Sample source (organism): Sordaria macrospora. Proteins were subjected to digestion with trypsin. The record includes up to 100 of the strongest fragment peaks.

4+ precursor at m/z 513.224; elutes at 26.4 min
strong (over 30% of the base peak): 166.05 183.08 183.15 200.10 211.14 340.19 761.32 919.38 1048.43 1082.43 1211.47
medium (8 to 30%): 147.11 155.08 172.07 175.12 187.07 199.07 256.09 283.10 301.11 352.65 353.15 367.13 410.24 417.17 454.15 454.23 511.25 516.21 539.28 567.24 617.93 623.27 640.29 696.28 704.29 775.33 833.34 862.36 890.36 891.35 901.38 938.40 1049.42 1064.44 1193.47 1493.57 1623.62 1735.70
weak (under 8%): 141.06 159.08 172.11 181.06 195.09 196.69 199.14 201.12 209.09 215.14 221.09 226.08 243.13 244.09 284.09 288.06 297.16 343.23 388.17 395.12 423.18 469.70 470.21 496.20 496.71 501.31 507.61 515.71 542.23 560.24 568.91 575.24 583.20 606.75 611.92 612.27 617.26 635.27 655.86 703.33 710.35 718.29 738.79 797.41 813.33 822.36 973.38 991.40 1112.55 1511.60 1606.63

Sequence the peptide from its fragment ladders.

Neutral mass 2048.867 Da (precursor m/z 513.224, 4+).

y ions in order from the C-terminus, measured from water plus a proton (19.018):
y1 175.12: +156.10 = R
y2 583.20: +408.08 = C(+305.07)
y3 696.28: +113.08 = L/I
y4 833.34: +137.06 = H
y5 890.36: +57.02 = G
y6 991.40: +101.04 = T
y7 1048.43: +57.03 = G
y(n) 1511.60: +463.17 = residues not identified by this step
Delta mass, final y ion to intact peptide (MH+): 538.27 = residues not identified by this step

b series, N-terminal residue first, counted from a proton (1.007):
b2 200.10: +199.09 = tentatively A + Q, order unknown
b3 297.16: +97.06 = P
b4 410.24: +113.08 = L/I
b5 539.28: +129.04 = E
b7 710.35: +171.07 = tentatively G + N, order unknown

Across the two ladders, b 710.35 to the complement of y 1048.43: 292.10 = tentatively E + Y, order unknown

These steps get as far as (199.09 Da)PLE(171.07 Da)(292.10 Da)GTGHLC[Glutathione]R, leaving the gaps open. Any L could be I.

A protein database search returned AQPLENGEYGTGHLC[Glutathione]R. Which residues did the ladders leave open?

199.09 Da is AQ, whose residues add up to 199.096.
171.07 Da is NG, whose residues add up to 171.064.
292.10 Da is EY, whose residues add up to 292.106.
Its calculated mass is 2048.868 Da, and the precursor gives 2048.867.

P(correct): 0.90
Interpreted peaks:
ion	m/z
y1	175.12
y2	583.20
y3	696.28
y4	833.34
y4^2+	417.17
y5	890.36
y6	991.40
y6^2+	496.20
y7	1048.43
y11	1511.60
b2	200.10
b3	297.16
b4	410.24
b5	539.28
b7	710.35
y7-H2O^2+	515.71
y8-H2O	1193.47
y12-NH3	1623.62
b2-NH3	183.08
b8-NH3	822.36
a2	172.11
internal-ENG-H2O	283.10
internal-ENG	301.11
internal-PLE	340.19
internal-GTGH	353.15
internal-PLEN	454.23
internal-PLENG	511.25